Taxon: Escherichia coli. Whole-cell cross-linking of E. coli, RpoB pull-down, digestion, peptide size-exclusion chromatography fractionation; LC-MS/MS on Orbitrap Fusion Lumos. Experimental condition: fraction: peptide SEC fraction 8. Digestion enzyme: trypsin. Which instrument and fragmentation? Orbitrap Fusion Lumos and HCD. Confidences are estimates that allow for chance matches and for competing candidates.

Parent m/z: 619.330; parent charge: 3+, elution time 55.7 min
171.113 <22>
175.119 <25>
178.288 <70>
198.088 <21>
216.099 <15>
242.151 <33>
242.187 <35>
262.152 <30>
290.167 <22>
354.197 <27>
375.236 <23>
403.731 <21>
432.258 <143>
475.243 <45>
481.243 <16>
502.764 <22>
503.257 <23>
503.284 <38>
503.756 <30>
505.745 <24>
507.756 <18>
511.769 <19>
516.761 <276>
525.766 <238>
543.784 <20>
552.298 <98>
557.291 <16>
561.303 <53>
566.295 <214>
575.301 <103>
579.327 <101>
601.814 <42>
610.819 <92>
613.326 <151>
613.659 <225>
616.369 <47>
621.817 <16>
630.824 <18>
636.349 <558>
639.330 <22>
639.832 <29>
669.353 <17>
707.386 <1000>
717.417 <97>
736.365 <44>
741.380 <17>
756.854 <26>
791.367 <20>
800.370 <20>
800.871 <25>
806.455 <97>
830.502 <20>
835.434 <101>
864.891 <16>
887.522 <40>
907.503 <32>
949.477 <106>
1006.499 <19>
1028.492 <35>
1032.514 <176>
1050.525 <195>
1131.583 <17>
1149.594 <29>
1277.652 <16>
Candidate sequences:
  AGLLHEDVNTVAGFGLSR 0.99
Chemical formula: C81H130N24O26; Calculated monoisotopic mass: 1854.9588 Da; Explained intensity: 85%; Backbone bonds with an ion: 12 of 17; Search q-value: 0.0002; Species: Escherichia coli; Observed mass: 1854.968 Da; Stretches of unproven order: A1-L3, L4-D7
Ions assigned: 171.11 int GL | 175.12 y1 | 198.09 int NT-H2O | 216.10 int NT | 242.15 b3 | 262.15 y2 | 290.17 y5 2+ | 354.20 y7 2+ | 375.24 y3 | 403.73 y8 2+ | 432.26 y4 | 475.24 b9 2+ | 502.76 y10-NH3 2+ | 516.76 b10-H2O 2+ | 525.77 b10 2+ | 552.30 y11-NH3 2+ | 566.30 b11-H2O 2+ | 575.30 b11 2+ | 579.33 y5 | 601.81 b12-H2O 2+ | 610.82 b12 2+ | 613.33 prec-H2O 3+ | 613.66 prec-NH3 3+ | 636.35 y6 | 639.33 b13 2+ | 639.83 b13 2+ M+1 | 707.39 y7 | 736.37 b7 | 741.38 b15 2+ | 806.46 y8 | 835.43 b8 | 907.50 y9 | 949.48 b9 | 1032.51 b10-H2O | 1050.53 b10 | 1131.58 b11-H2O | 1149.59 b11 | 1277.65 b13
Probable second peptide in the scan: LQQIEEETGLTIEQVK (3+), giving 503.28 y4 | 616.37 y5 | 717.42 y6 | 830.50 y7 | 887.52 y8 | 1028.49 b9